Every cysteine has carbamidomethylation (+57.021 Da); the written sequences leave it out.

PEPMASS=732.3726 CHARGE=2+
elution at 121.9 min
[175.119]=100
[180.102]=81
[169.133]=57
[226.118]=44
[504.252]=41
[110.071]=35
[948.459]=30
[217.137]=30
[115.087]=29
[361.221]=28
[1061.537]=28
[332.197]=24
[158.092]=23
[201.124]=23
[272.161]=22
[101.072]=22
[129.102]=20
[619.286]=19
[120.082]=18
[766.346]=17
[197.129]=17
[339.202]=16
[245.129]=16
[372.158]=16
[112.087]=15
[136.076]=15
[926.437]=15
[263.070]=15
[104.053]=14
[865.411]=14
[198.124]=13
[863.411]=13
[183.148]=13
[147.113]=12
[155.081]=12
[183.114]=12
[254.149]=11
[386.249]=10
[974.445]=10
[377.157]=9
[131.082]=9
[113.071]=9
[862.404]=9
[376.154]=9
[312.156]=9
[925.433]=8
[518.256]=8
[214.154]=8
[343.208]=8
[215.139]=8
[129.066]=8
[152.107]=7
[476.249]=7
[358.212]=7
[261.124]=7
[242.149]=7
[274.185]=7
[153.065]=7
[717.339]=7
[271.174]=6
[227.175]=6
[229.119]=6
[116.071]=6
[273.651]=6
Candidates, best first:
- LPQLM(+15.99)VFDASGNR: confident
Chemical formula: C63H102N18O20S
Error: +4.6 ppm
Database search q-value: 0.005
Precursor neutral mass: 1462.731 Da
Order not shown by the fragments: L1-Q3, L4-M5, F7-D8, A9-N12
Fragment matches:
175.119 → y1
504.252 → y5
766.346 → y7
865.411 → y8
339.202 → b3
158.092 → y1-NH3
948.459 → y9-CH4SO
1061.537 → y10-CH4SO
183.148 → a2
101.072 → immonium Q
104.053 → immonium M
112.087 → immonium R-NH3
120.082 → immonium F

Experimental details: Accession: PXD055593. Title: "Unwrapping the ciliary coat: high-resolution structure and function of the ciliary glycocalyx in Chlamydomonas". The material is from Chlamydomonas reinhardtii. Experimental condition: strain: M32; genotype: wild type; material: isolated cilia. Cleaved with trypsin. Run on Q Exactive HF, fragmented with HCD.